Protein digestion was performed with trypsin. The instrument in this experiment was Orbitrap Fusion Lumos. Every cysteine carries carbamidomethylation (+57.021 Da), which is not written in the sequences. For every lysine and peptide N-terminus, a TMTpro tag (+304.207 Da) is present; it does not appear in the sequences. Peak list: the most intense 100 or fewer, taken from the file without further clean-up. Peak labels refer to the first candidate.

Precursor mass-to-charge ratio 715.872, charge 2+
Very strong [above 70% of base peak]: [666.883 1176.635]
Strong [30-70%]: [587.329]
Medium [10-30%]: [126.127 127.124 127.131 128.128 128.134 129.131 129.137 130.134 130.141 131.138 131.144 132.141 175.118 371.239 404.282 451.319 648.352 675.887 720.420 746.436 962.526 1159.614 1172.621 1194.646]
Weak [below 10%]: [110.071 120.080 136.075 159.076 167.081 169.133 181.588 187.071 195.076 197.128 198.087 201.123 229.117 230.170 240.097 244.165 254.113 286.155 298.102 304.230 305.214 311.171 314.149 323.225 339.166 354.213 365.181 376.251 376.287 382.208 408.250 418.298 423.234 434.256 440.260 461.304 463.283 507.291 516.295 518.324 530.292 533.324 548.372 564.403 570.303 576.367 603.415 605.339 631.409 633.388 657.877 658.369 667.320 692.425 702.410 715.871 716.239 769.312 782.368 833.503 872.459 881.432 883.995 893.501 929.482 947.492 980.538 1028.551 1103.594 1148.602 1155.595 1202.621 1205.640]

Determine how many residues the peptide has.
Length: 10 residues.

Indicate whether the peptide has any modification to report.
Yes; phosphorylation on S7.

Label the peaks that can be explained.
175.12 = y1+ +R, 371.24 = y3+ +PV, 404.28 = b1+ +V, 461.30 = b2+ +G, 518.32 = b3+ +G, 631.41 = b4+ +L, 746.44 = b5+ +D, 893.50 = b6+ +F, 354.21 = y3-NH3+, 440.26 = y4-H3PO4+, 587.33 = y5-H3PO4+, 872.46 = y8-H3PO4+, 929.48 = y9-H3PO4+, 962.53 = b7-H3PO4+, 376.29 = a1+, 603.42 = a4+, 666.88 = precursor-H3PO4++, 715.87 = precursor++, 120.08 = imm F, 305.21 = intact tag, 126.13 = tag reporter, 127.12 = tag reporter, 127.13 = tag reporter, 128.13 = tag reporter, 128.13 = tag reporter, 129.13 = tag reporter, 129.14 = tag reporter, 130.13 = tag reporter, 130.14 = tag reporter, 131.14 = tag reporter, 131.14 = tag reporter, 132.14 = tag reporter

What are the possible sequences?
VGGLDFS[Phospho]PVR (0.99)

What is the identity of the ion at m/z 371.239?
That peak, m/z 371.239, is y3+: the last 3 residues (PVR), charge 1+.

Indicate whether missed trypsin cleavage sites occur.
Zero.